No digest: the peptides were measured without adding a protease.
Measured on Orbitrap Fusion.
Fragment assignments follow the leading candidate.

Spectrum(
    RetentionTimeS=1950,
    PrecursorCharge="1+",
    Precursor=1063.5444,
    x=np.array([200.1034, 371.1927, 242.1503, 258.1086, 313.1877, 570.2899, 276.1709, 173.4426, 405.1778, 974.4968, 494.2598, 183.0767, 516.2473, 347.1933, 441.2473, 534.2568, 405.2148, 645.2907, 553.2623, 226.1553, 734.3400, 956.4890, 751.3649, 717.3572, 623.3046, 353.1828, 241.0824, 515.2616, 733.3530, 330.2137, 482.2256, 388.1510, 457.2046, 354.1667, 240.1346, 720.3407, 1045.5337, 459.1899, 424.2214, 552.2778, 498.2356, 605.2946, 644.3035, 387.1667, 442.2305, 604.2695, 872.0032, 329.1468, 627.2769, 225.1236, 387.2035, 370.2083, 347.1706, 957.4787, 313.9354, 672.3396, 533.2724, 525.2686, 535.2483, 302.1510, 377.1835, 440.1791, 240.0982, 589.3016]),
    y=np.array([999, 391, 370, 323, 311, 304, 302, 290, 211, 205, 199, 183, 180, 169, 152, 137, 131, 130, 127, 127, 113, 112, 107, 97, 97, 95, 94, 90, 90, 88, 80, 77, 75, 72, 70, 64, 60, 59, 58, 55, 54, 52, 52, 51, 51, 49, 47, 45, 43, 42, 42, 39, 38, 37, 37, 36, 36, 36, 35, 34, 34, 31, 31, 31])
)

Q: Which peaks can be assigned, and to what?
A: {"y_3 +KEA": 347.19, "y_4 +F": 494.26, "y_5 +E": 623.30, "y_6 +Q": 751.36, "b_2 +AQ": 200.10, "b_3 +I": 313.19, "b_4 +Q": 441.25, "b_5 +E": 570.29, "b_6 +F": 717.36, "b_8 +KE": 974.50, "y_5-H2O": 605.29, "y_6-H2O": 733.35, "y_6-NH3": 734.34, "b_4-NH3": 424.22, "b_5-H2O": 552.28, "b_5-NH3": 553.26, "b_8-H2O": 956.49, "b_8-NH3": 957.48, "precursor-H2O": 1045.53, "internal QE-H2O": 240.10, "internal QI": 242.15, "internal QE": 258.11, "internal FK": 276.17, "internal IQE-H2O": 353.18, "internal QIQ": 370.21, "internal IQE": 371.19, "internal QEF-H2O": 387.17, "internal EFK-H2O": 387.20, "internal QEF": 405.18, "internal EFK": 405.21, "internal QEFK": 533.27, "internal EFKE": 534.26}

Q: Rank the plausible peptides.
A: AQIQEFKEA, probability 0.99

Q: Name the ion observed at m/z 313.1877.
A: Peak at m/z 313.1877, assigned b_3: the first 3 residues (AQI), charge 1+.

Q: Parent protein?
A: Myosin regulatory light chain 2, atrial isoform (MYL7, Q01449), residues 32 to 40.

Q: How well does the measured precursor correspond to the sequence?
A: The m/z calculates to 1063.5419, so the error is +2.4 ppm.